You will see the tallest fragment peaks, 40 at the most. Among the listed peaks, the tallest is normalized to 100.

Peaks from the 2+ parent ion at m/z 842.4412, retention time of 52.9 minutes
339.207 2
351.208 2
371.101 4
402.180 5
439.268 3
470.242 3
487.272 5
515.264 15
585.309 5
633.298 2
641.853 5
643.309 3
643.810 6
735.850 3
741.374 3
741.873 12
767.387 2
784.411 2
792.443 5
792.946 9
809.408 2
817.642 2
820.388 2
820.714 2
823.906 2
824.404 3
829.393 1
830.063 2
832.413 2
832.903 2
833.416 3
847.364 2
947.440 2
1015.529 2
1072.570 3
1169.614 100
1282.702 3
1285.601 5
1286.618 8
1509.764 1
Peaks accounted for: 402.180 b5; 487.272 a6; 515.264 b6; 585.309 y11++; 641.853 y12++; 1015.529 y9; 1072.570 y10; 1169.614 y11; 1282.702 y12; 1509.764 b16
Proposed sequence: GAAAMIPGPQ(+0.98)TVATEIR
Reliability: 0.80
Precursor neutral mass: 1682.868 Da

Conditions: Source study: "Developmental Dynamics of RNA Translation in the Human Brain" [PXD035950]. This sample is of Homo sapiens origin. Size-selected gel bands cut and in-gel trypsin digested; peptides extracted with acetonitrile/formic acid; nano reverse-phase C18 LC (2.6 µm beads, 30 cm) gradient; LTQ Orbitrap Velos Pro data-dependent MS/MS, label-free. Conditions of this sample: material: cerebral cortex; time: adult. Proteins were subjected to digestion with trypsin. Fragment spectra were generated by CID and measured on LTQ Orbitrap Velos.